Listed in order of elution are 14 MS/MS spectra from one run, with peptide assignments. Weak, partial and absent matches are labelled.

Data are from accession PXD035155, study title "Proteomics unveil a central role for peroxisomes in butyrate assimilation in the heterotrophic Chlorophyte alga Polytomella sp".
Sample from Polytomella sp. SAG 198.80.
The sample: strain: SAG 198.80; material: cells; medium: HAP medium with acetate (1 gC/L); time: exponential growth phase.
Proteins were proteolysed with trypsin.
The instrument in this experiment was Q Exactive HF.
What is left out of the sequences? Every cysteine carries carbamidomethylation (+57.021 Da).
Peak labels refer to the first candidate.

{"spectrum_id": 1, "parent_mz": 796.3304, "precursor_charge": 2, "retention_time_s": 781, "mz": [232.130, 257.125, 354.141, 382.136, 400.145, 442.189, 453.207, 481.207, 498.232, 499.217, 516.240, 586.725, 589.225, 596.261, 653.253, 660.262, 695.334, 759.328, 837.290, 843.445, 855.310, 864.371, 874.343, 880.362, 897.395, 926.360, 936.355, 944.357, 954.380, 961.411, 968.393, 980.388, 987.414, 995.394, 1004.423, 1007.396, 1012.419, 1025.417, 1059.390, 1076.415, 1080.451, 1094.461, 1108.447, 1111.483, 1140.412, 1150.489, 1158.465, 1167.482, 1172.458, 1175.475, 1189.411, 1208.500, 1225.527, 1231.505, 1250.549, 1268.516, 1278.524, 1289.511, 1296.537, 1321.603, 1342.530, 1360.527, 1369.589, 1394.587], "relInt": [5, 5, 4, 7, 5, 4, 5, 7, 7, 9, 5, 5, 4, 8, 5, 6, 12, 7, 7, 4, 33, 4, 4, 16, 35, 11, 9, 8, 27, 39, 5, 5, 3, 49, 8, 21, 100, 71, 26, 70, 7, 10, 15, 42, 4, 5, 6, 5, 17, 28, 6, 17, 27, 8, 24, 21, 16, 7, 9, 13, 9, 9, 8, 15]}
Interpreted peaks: 232.13 is y2+ +VN | 1076.42 is y10+ | 1175.48 is y11+ +V | 1289.51 is y12+ +N | 516.24 is b6+ | 653.25 is b7+ +D(+21.98) | 855.31 is b9+ +SD | 954.38 is b10+ +V | 1025.42 is b11+ +A | 1172.46 is b12+ +M(+15.99) | 1360.53 is b14+ +ST | 1012.42 is y10-CH4SO+ | 1059.39 is y10-NH3+ | 1111.48 is y11-CH4SO+ | 1158.47 is y11-NH3+ | 1225.53 is y12-CH4SO+ | 1369.59 is y14-CH4SO+ | 400.15 is b5-NH3+ | 498.23 is b6-H2O+ | 499.22 is b6-NH3+ | 837.29 is b9-H2O+ | 936.36 is b10-H2O+ | 1007.40 is b11-H2O+ | 1108.45 is b12-CH4SO+ | 1296.54 is b14-CH4SO+ | 1342.53 is b14-H2O+
Proposed sequence: GTGSNVDSDVAM(+15.99)STVN with a sodium ion in place of a proton (+21.982 Da) (unlocalised)
Certainty: fairly confident

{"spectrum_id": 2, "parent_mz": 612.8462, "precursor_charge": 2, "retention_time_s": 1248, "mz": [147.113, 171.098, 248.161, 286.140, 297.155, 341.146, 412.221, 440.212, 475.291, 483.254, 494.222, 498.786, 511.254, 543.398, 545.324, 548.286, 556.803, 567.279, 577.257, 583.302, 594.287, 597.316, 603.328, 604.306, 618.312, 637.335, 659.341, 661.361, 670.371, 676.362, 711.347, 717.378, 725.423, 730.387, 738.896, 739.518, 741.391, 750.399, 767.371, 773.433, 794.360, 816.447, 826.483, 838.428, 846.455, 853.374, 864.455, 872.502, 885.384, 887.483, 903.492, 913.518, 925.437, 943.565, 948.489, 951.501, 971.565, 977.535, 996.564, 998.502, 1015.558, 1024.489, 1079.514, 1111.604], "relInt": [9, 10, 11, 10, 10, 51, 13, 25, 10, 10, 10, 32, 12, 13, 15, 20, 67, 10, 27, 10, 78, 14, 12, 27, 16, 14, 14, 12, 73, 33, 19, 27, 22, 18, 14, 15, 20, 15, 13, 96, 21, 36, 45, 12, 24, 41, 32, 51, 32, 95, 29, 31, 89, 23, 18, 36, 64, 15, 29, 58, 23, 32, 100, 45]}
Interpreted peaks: 147.11 is y1+ +K | 248.16 is y2+ +T | 475.29 is y4+ +NI | 725.42 is y6+ +HL | 826.48 is y7+ +T | 498.79 is y9++ +GL | 1111.60 is y10+ +N(+0.98) | 286.14 is b3+ +IN(+0.98)G | 637.34 is b6+ +LTH | 864.46 is b8+ +LN | 977.54 is b9+ +I | 483.25 is b5-NH3+ | 846.46 is b8-H2O+
Proposed sequence: IN(+0.98)GLTHLNITK
Certainty: fairly confident

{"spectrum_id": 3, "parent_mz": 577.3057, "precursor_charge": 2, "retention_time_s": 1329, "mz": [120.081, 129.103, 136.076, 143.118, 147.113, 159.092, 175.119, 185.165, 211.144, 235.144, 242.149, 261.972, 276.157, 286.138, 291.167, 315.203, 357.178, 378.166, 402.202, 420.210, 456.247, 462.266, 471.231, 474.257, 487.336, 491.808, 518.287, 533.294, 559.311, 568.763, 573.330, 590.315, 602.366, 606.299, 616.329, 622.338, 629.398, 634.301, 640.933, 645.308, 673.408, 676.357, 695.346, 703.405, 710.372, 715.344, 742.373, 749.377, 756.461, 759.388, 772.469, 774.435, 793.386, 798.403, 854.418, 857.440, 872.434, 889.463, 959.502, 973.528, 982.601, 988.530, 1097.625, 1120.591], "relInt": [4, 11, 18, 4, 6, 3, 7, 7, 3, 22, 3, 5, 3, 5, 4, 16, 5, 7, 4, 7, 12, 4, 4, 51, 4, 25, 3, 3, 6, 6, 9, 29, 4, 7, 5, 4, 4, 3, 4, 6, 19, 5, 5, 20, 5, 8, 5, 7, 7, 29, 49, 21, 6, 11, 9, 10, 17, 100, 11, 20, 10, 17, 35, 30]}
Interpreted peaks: 147.11 is y1+ +K | 291.17 is y3+ +GS | 420.21 is y4+ +E | 533.29 is y5+ +L | 590.32 is y6+ +G | 703.41 is y7+ +L | 774.44 is y8+ +A | 889.46 is y9+ +D | 988.53 is y10+ +V | 378.17 is b3+ +YVD | 129.10 is y1-H2O+ | 402.20 is y4-H2O+ | 872.43 is y9-NH3+ | 235.14 is a2+ | 242.15 is int ALG | 286.14 is int VDA | 357.18 is int DALG | 136.08 is Imm-Y
Proposed sequence: YVDALGLEGSK at M+2
Certainty: confident

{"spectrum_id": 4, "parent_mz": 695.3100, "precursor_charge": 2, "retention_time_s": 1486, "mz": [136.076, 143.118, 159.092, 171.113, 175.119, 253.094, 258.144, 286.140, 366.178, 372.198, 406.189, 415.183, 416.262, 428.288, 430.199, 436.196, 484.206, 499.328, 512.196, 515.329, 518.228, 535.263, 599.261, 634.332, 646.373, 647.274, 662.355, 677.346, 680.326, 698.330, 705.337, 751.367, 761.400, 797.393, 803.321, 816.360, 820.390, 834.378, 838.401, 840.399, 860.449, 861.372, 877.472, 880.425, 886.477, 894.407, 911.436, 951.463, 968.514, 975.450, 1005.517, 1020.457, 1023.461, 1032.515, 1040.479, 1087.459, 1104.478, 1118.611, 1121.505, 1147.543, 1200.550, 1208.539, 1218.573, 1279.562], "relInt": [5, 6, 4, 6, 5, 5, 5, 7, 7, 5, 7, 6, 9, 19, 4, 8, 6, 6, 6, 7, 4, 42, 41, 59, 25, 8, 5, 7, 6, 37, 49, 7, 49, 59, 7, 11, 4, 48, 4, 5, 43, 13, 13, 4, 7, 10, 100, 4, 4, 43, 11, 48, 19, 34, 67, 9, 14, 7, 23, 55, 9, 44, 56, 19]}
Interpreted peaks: 175.12 is y1+ +R | 436.20 is y3+ +NM(+15.99) | 599.26 is y4+ +Y | 698.33 is y5+ +V | 1104.48 is y8+ +ENY | 286.14 is b3+ +N(+0.98)GL | 415.18 is b4+ +E | 372.20 is y3-CH4SO+ | 535.26 is y4-CH4SO+ | 634.33 is y5-CH4SO+ | 797.39 is y6-CH4SO+ | 911.44 is y7-CH4SO+ | 1040.48 is y8-CH4SO+ | 1087.46 is y8-NH3+ | 512.20 is b5-NH3+ | 258.14 is a3+ | 136.08 is Imm-Y
Proposed sequence: N(+0.98)GLENYVYNM(+15.99)R
Certainty: fairly confident

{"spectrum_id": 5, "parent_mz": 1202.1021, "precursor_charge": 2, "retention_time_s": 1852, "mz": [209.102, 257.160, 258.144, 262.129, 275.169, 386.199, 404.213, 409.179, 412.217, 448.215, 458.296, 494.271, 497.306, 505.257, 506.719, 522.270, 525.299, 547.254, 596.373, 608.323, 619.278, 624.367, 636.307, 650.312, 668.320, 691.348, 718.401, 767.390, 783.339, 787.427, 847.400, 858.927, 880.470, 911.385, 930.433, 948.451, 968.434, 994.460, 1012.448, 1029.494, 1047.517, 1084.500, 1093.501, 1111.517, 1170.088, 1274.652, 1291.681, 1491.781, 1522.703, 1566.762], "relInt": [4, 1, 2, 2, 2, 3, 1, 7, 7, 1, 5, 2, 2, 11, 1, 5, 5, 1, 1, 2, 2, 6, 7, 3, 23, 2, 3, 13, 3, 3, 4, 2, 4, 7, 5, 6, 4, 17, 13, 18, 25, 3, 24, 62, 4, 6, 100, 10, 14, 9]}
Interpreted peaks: 275.17 is y2+ +QK | 404.21 is y3+ +E | 505.26 is y4+ +T | 668.32 is y5+ +Y | 767.39 is y6+ +V | 880.47 is y7+ +I | 1291.68 is y11+ | 1491.78 is y13+ +TV | 209.10 is b2+ +HA | 409.18 is b4+ +AE | 522.27 is b5+ +L | 636.31 is b6+ +N | 783.34 is b7+ +M(+15.99) | 911.39 is b8+ +Q | 1012.45 is b9+ +T | 1111.52 is b10+ +V | 1522.70 is b14+ | 257.16 is y2-H2O+ | 258.14 is y2-NH3+ | 386.20 is y3-H2O+ | 650.31 is y5-H2O+ | 1274.65 is y11-NH3+ | 262.13 is b3-H2O+ | 619.28 is b6-NH3+ | 847.40 is b8-CH4SO+ | 948.45 is b9-CH4SO+ | 1047.52 is b10-CH4SO+ | 1093.50 is b10-H2O+ | 547.25 is b10-H2O++ | 858.93 is b16-H2O++ | 494.27 is a5+ | 412.22 is int PSLN | 525.30 is int PSLNI | 624.37 is int PSLNIV
Proposed sequence: HAAELNM(+15.99)QTVPSLNIVYTEQK at M+1
Certainty: confident

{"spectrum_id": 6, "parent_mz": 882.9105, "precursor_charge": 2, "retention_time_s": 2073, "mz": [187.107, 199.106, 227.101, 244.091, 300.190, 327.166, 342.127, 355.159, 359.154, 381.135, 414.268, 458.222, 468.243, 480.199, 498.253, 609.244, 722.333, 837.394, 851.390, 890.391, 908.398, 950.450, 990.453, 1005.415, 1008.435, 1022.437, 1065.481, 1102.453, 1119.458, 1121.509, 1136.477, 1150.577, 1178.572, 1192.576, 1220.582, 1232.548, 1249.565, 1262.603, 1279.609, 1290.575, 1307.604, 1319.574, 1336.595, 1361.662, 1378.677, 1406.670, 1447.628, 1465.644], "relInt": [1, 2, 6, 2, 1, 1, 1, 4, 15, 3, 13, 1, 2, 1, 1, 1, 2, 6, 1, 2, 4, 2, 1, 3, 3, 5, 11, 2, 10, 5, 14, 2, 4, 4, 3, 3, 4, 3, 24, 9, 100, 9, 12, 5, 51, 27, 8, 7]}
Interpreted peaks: 359.15 is y3+ +PEN | 458.22 is y4+ +V | 609.24 is y5+ +E(+21.98) | 722.33 is y6+ +I | 908.40 is y8+ +GE | 1022.44 is y9+ +N | 1136.48 is y10+ +N | 1249.57 is y11+ +I | 1336.60 is y12+ +S | 1465.64 is y13+ +E | 187.11 is b2+ +SV | 300.19 is b3+ +I | 1307.60 is b12+ | 1406.67 is b13+ +V | 244.09 is y2-H2O+ | 342.13 is y3-NH3+ | 890.39 is y8-H2O+ | 1005.42 is y9-NH3+ | 1119.46 is y10-NH3+ | 1232.55 is y11-NH3+ | 1319.57 is y12-NH3+ | 1447.63 is y13-H2O+ | 498.25 is b5-H2O+ | 1290.58 is b12-NH3+ | 1279.61 is a12+ | 1378.68 is a13+ | 199.11 is int PE-CO | 227.10 is int PE
Proposed sequence: SVIESINNGEIEVPEN and a sodium ion in place of a proton (+21.982 Da), position not fixed by the fragments
Certainty: fairly confident

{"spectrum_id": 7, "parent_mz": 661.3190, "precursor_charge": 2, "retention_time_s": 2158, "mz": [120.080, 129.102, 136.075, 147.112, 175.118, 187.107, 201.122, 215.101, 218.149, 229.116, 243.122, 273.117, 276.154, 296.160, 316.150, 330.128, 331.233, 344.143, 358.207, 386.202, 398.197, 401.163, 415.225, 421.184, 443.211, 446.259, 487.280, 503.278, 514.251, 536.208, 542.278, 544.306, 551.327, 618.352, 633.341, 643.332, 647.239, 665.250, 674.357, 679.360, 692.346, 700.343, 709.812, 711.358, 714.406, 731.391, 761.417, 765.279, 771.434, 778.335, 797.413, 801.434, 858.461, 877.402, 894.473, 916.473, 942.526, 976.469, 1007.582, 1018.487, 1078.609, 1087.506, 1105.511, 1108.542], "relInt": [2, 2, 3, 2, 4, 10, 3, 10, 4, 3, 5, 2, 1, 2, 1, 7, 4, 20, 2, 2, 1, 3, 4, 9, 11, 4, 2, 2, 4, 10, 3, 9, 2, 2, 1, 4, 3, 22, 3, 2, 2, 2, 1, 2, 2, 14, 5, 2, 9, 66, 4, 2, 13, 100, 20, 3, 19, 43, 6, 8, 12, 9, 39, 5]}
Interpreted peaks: 175.12 is y1+ +R | 421.18 is y3+ +MD | 536.21 is y4+ +D | 665.25 is y5+ +E | 778.34 is y6+ +I | 877.40 is y7+ +V | 976.47 is y8+ +V | 1105.51 is y9+ +E | 215.10 is b2+ +DV | 344.14 is b3+ +E | 443.21 is b4+ +V | 542.28 is b5+ +V | 273.12 is y2-NH3+ | 647.24 is y5-H2O+ | 1087.51 is y9-H2O+ | 187.11 is a2+ | 316.15 is a3+ | 201.12 is int VE-CO | 229.12 is int VE
Proposed sequence: DVEVVIEDMDR at M+2
Certainty: confident

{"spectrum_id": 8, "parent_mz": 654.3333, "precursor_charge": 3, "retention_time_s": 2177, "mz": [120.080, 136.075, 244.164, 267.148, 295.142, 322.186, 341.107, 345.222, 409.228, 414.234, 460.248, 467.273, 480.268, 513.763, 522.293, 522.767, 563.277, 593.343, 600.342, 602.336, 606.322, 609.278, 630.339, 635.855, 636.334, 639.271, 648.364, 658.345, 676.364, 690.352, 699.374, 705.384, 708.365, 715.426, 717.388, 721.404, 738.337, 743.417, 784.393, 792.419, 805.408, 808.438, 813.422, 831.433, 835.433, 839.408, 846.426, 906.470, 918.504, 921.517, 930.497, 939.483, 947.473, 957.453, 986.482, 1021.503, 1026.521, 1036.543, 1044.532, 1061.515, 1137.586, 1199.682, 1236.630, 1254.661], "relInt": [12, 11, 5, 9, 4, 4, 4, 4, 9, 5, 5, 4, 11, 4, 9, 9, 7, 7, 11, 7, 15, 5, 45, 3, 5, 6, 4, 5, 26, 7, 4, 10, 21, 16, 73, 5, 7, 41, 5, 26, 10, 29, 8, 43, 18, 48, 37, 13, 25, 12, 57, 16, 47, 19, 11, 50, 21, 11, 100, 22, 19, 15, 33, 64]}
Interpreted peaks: 244.16 is y2+ +PK | 606.32 is y5+ +YQA | 705.38 is y6+ +V | 792.42 is y7+ +S | 939.48 is y8+ +F | 467.27 is b4+ | 630.34 is b5+ +Y | 743.42 is b6+ +L | 906.47 is b7+ +Y | 1021.50 is b8+ +D | 602.34 is a5+ | 715.43 is a6+ | 636.33 is int PVYLY | 120.08 is Imm-F | 136.08 is Imm-Y
Proposed sequence: NRPVYLYDFSVYQAPK at M+1
Certainty: confident

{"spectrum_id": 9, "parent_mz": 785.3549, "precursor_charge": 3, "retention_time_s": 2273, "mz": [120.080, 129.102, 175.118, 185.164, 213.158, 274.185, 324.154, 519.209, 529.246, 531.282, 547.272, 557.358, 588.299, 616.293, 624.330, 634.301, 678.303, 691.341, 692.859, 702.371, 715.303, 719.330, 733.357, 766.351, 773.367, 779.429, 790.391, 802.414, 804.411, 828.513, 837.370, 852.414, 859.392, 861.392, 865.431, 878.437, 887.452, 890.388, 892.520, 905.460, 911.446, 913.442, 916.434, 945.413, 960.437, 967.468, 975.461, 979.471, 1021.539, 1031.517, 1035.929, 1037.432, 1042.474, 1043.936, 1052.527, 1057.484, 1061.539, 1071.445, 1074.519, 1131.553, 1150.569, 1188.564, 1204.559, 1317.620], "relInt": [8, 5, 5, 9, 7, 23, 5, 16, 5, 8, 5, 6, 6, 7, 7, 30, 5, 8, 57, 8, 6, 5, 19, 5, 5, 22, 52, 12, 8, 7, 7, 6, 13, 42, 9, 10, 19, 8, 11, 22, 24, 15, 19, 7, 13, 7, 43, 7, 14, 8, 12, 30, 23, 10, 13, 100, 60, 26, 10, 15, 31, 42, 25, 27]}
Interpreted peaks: 175.12 is y1+ +R | 274.19 is y2+ +V | 960.44 is y8+ | 1057.48 is y9+ +P | 529.25 is y9++ | 1204.56 is y10+ +F | 1317.62 is y11+ +L | 1035.93 is y18++ | 1071.45 is y19++ +A | 213.16 is b2+ +VL | 1037.43 is b10+ | 715.30 is y6-NH3+ | 185.16 is a2+ | 120.08 is Imm-F
Proposed sequence: VLANADVSNDLFPVENNDDVR + a calcium ion in place of two protons (+37.947 Da) (site open)
Certainty: tentative

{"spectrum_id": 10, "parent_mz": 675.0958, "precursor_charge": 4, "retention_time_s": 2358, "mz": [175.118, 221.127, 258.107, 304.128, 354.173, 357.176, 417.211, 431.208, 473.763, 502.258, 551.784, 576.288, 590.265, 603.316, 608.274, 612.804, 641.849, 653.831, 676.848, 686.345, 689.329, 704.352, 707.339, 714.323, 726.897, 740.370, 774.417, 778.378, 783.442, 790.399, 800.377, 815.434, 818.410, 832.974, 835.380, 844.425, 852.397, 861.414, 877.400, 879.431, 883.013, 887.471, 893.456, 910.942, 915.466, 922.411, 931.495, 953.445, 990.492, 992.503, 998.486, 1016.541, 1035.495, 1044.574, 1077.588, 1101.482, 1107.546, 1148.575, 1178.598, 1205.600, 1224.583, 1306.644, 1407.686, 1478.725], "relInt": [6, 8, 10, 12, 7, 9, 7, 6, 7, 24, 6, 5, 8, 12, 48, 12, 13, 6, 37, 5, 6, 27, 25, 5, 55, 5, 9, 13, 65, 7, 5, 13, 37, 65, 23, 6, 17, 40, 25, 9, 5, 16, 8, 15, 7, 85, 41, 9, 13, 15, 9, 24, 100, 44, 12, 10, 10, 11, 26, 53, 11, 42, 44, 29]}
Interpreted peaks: none made
Proposed sequence: none found

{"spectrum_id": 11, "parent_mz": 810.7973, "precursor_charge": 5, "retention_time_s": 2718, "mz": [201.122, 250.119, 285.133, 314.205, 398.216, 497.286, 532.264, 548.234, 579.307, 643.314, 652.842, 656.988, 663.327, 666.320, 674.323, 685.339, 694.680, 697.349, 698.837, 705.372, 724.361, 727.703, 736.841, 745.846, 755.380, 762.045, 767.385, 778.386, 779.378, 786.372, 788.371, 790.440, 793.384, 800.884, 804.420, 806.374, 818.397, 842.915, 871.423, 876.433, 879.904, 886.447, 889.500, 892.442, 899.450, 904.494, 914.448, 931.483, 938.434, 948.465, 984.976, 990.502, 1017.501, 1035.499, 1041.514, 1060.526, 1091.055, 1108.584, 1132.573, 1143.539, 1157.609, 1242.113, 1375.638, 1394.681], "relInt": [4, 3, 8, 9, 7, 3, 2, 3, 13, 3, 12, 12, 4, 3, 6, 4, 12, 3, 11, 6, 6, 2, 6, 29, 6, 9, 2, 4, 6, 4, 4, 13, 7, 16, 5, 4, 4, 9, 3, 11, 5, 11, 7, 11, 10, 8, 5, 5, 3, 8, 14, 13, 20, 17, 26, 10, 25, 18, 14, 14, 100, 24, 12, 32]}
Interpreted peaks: 532.26 is y5+ | 1035.50 is y29+++ | 285.13 is b2+ +FH | 398.22 is b3+ +L | 497.29 is b4+ +V | 806.37 is b13++ | 879.90 is b14++ +F | 984.98 is b16++ +PL | 656.99 is b16+++ | 1041.51 is b17++ +L | 694.68 is b17+++ | 1091.06 is b18++ +V | 727.70 is b18+++ | 1242.11 is b21++ +TSN | 1132.57 is b19-H2O++ | 314.21 is int LVT
Proposed sequence: FHLVAETFDEEHRFPLLVTSNPPGVHAFGQGSPSTVE at M+1
Certainty: fairly confident

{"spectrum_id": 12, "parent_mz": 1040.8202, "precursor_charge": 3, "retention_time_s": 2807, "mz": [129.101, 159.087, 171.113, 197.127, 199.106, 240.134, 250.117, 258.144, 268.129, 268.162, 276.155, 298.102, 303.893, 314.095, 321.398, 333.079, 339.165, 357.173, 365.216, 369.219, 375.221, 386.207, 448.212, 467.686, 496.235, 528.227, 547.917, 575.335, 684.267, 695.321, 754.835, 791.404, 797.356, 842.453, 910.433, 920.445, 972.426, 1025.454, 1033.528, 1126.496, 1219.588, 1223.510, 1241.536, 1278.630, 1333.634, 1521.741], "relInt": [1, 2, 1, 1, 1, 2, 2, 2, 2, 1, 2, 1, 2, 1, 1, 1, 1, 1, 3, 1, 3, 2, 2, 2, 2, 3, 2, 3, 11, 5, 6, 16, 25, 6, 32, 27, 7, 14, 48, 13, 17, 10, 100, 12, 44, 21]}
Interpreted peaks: 276.16 is y2+ +EK | 375.22 is y3+ +V | 575.34 is y5+ +SL | 791.40 is y7+ +DT | 920.45 is y8+ +E | 1033.53 is y9+ +L | 1219.59 is y10+ +W | 1333.63 is y12+ +GG | 1521.74 is y14+ +ST | 333.08 is b3+ +DGC | 684.27 is b6+ +TIH | 797.36 is b7+ +I | 910.43 is b8+ +I | 1025.45 is b9+ +D | 1126.50 is b10+ +T | 1241.54 is b11+ +D | 129.10 is y1-H2O+ | 258.14 is y2-H2O+ | 1223.51 is b11-H2O+ | 754.84 is b14-H2O++ | 199.11 is int PT | 357.17 is int PTSA | 159.09 is Imm-W
Proposed sequence: DGCTIHIIDTDPTSASTGGWLEDTSLVEK at M+2
Certainty: fairly confident

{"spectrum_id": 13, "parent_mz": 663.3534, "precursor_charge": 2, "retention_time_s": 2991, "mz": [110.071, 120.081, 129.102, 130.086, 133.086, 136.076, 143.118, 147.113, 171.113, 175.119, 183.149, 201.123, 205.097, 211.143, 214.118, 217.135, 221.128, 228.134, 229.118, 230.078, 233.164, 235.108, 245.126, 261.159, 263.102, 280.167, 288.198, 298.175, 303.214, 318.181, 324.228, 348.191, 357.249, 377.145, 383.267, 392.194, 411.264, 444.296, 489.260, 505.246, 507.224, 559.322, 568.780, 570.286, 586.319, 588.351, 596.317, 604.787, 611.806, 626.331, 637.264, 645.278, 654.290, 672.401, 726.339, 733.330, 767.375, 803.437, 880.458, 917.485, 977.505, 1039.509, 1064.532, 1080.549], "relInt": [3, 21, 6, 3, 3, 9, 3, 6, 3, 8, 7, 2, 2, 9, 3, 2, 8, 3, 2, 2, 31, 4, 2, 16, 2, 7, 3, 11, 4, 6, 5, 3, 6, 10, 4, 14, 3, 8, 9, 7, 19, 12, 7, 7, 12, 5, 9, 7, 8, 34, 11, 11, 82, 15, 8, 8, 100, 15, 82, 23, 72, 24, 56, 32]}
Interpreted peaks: 147.11 is y1+ +K | 392.19 is y3+ +NM | 507.22 is y4+ +D | 654.29 is y5+ +F | 767.38 is y6+ +I | 880.46 is y7+ +L | 977.51 is y8+ +P | 489.26 is y8++ | 261.16 is b2+ +IF | 348.19 is b3+ +S | 129.10 is y1-H2O+ | 130.09 is y1-NH3+ | 637.26 is y5-NH3+ | 233.16 is a2+ | 183.15 is int PL-CO | 211.14 is int PL | 230.08 is int DN | 235.11 is int FS | 263.10 is int FD | 280.17 is int SPL-H2O | 298.18 is int SPL | 324.23 is int PLI | 377.15 is int FDN | 586.32 is int PLIFD | 120.08 is Imm-F
Proposed sequence: IFSPLIFDNMK at M+1
Certainty: confident

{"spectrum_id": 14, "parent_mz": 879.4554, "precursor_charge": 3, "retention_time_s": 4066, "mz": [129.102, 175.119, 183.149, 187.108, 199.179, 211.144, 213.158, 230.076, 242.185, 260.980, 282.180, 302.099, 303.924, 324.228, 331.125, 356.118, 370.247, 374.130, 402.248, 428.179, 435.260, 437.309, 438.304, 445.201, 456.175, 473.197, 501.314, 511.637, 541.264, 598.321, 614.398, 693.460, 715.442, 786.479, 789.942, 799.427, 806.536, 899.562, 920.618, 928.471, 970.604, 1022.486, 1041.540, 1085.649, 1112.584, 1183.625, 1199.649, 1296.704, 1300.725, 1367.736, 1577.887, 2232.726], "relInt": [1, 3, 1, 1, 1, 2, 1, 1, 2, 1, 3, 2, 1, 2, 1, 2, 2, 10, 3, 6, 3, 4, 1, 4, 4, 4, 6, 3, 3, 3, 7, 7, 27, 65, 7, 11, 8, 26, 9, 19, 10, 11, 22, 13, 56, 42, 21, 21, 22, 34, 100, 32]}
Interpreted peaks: 175.12 is y1+ +R | 799.43 is y7+ | 928.47 is y8+ +E | 1041.54 is y9+ +L | 1112.58 is y10+ +A | 1183.63 is y11+ +A | 1296.70 is y12+ +L | 1367.74 is y13+ +A | 1577.89 is y15+ +PL | 374.13 is b4+ | 473.20 is b5+ +V | 356.12 is b4-H2O+ | 456.18 is b5-NH3+ | 445.20 is a5+ | 183.15 is int PL-CO | 211.14 is int PL | 213.16 is int VL | 230.08 is int ND | 282.18 is int APL | 302.10 is int DDA
Proposed sequence: SGNDVVLDDAAPLALAALEAMTHLAR at M+2
Certainty: fairly confident